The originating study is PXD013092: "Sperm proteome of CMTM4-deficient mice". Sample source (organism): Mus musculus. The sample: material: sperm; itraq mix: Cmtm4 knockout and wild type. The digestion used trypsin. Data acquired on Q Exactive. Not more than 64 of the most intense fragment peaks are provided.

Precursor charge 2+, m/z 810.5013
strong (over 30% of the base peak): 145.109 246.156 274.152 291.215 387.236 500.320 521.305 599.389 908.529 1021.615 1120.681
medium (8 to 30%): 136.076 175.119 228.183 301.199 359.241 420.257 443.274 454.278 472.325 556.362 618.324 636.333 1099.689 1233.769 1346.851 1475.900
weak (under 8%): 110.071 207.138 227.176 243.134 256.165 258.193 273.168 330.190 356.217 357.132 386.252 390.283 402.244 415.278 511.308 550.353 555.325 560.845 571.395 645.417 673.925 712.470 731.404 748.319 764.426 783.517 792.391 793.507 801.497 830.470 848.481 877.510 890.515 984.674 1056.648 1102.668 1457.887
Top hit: [iTRAQ4plex]-EIIVIK[iTRAQ4plex]DTEK[iTRAQ4plex]
Chance of being right: 0.99
Modified residues: an iTRAQ 4-plex tag on the N-terminus, an iTRAQ 4-plex tag on K6 and an iTRAQ 4-plex tag on K10; Elemental formula: C65[13C]9H130N15[15N]3O21; Monoisotopic mass: 1618.9871 Da; Precursor mass error: +0.6 ppm; Share of listed intensity explained: 76%; Cleavages seen: 9 of 9; Precursor neutral mass: 1618.988 Da; Order taken from the database: none
Annotated peaks: [(291.215, "y1"), (420.257, "y2"), (521.305, "y3"), (636.333, "y4"), (908.529, "y5"), (1021.615, "y6"), (511.308, "y6++"), (1120.681, "y7"), (560.845, "y7++"), (1233.769, "y8"), (1346.851, "y9"), (673.925, "y9++"), (274.152, "b1"), (387.236, "b2"), (500.320, "b3"), (599.389, "b4"), (712.470, "b5"), (984.674, "b6"), (1099.689, "b7"), (550.353, "b7++"), (402.244, "y2-H2O"), (618.324, "y4-H2O"), (890.515, "y5-H2O"), (1102.668, "y7-H2O"), (246.156, "a1"), (359.241, "a2"), (472.325, "a3"), (571.395, "a4"), (801.497, "precursor-H2O++"), (227.176, "internal II"), (145.109, "whole tag")]